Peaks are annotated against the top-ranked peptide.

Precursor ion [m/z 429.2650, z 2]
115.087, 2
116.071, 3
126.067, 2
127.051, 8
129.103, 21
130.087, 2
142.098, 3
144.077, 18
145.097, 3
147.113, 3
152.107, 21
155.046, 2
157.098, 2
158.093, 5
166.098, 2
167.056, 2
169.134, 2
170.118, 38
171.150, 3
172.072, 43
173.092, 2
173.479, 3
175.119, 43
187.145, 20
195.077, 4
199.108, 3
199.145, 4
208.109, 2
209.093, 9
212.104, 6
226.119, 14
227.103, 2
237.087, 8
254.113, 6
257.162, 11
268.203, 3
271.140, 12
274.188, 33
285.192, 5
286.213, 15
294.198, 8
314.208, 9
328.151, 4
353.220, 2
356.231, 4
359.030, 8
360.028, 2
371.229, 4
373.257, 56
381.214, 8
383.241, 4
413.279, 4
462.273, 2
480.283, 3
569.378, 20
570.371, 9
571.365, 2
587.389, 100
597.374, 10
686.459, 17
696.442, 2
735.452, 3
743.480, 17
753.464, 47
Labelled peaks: {"y1 +R": 175.119, "y2 +V": 274.188, "y3 +V": 373.257, "y4 +K(hib)": 587.389, "y4++": 294.198, "y5 +V": 686.459, "y6 +G": 743.480, "b2 +NG": 172.072, "b3 +V": 271.140, "y1-NH3": 158.093, "y2-NH3": 257.162, "y3-NH3": 356.231, "y4-H2O": 569.378, "b2-NH3": 155.046, "b3-NH3": 254.113, "a2": 144.077, "int. GV-CO": 129.103, "int. GV": 157.098, "int. VV-CO": 171.150, "int. VV": 199.145, "int. VK(hib)-CO": 286.213, "int. VK(hib)": 314.208, "int. GVK(hib)": 371.229, "int. VK(hib)V": 413.279}
Best hit: NGVK(hib)VVR - very likely
Modified residues: hydroxyisobutyrylation on K4; Chemical formula: C37H68N12O11; Calculated mass: 856.5131 Da; Bond coverage: 6 of 6; Precursor neutral mass: 856.515 Da; Stretches of unproven order: none

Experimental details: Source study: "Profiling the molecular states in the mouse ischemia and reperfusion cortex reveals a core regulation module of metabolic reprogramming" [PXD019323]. Organism(s): Mus musculus. The digest was prepared with trypsin. Peptides were fragmented with HCD and the spectra were recorded on Q Exactive Plus.